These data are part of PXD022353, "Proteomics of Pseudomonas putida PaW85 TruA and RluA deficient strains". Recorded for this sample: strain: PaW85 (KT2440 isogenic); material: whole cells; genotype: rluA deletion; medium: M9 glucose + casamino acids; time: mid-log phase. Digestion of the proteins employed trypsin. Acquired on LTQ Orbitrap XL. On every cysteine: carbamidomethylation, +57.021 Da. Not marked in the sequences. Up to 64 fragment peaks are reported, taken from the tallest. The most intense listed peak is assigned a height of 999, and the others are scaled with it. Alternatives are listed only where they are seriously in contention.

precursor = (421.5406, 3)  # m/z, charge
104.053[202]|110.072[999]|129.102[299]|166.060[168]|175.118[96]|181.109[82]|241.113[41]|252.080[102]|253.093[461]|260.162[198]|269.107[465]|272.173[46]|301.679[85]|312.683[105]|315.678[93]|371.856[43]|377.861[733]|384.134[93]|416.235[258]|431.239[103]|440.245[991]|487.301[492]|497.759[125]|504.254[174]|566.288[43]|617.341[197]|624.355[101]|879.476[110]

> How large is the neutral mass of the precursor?
In daltons, 1261.600, from (m/z − 1.00728) × 3.

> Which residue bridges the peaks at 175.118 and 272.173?
Between the peaks lies a gap of 97.055, matching proline (P), for which the residue mass is 97.053.

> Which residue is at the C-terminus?
R, arginine.

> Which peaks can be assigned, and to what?
175.12 y1 +R, 272.17 y2 +P, 487.30 y4 +SK, 624.36 y5 +H, 312.68 y5++, 879.48 y8 +PSA, 440.25 y8++, 497.76 y9++ +D, 566.29 y10++ +H, 377.86 y10+++, 269.11 b2 +MH, 384.13 b3 +D, 431.24 y8-H2O++, 241.11 a2, 253.09 int(HD), 104.05 immonium M, 110.07 immonium H

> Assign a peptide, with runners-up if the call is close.
MHDPSAHSKPR 99%